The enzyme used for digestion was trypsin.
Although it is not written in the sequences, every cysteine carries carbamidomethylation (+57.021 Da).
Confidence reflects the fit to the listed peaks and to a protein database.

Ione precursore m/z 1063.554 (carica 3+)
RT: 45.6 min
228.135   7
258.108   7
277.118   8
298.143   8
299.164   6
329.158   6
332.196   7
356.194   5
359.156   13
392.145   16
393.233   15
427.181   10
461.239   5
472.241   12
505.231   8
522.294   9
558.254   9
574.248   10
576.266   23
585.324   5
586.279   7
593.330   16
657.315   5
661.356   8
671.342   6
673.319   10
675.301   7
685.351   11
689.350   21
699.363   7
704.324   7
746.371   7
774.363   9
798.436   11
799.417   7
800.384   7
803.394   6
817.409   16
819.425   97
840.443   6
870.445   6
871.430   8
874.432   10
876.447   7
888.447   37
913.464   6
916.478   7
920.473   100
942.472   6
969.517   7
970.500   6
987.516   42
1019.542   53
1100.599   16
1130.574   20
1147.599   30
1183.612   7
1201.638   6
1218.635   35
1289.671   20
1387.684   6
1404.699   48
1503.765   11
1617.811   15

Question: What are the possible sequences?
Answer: ALFEDIQAVIAEQLNVDTAQVTPEAEFVK - confident

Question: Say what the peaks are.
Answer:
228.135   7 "int. LN"
258.108   7 "int. EQ"
277.118   8 "int. FE"
298.143   8 "int. PEA"
299.164   6 "n/a"
329.158   6 "n/a"
332.196   7 "b(3)"
356.194   5 "int. QLN"
359.156   13 "n/a"
392.145   16 "int. FED"
393.233   15 "n/a"
427.181   10 "int. PEAE"
461.239   5 "b(4)"
472.241   12 "n/a"
505.231   8 "int. LFED"
522.294   9 "y(4)"
558.254   9 "b(5)-H2O"
574.248   10 "int. PEAEF"
576.266   23 "b(5)"
585.324   5 "n/a"
586.279   7 "n/a"
593.330   16 "y(5)"
657.315   5 "n/a"
661.356   8 "a(6)"
671.342   6 "b(6)-H2O"
673.319   10 "int. PEAEFV"
675.301   7 "n/a"
685.351   11 "n/a"
689.350   21 "b(6)"
699.363   7 "n/a"
704.324   7 "n/a"
746.371   7 "n/a"
774.363   9 "n/a"
798.436   11 "n/a"
799.417   7 "n/a"
800.384   7 "b(7)-NH3"
803.394   6 "n/a"
817.409   16 "b(7)"
819.425   97 "y(7)"
840.443   6 "n/a"
870.445   6 "n/a"
871.430   8 "n/a"
874.432   10 "n/a"
876.447   7 "n/a"
888.447   37 "b(8)"
913.464   6 "n/a"
916.478   7 "n/a"
920.473   100 "y(8)"
942.472   6 "n/a"
969.517   7 "n/a"
970.500   6 "n/a"
987.516   42 "b(9)"
1019.542   53 "y(9)"
1100.599   16 "b(10)"
1130.574   20 "y(10)-NH3"
1147.599   30 "y(10)"
1183.612   7 "n/a"
1201.638   6 "n/a"
1218.635   35 "y(11)"
1289.671   20 "n/a"
1387.684   6 "n/a"
1404.699   48 "n/a"
1503.765   11 "n/a"
1617.811   15 "n/a"

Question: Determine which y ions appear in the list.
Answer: y4, y5, y7, y8, y9, y10 and y11.

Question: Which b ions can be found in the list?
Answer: b3, b4, b5, b6, b7, b8, b9 and b10.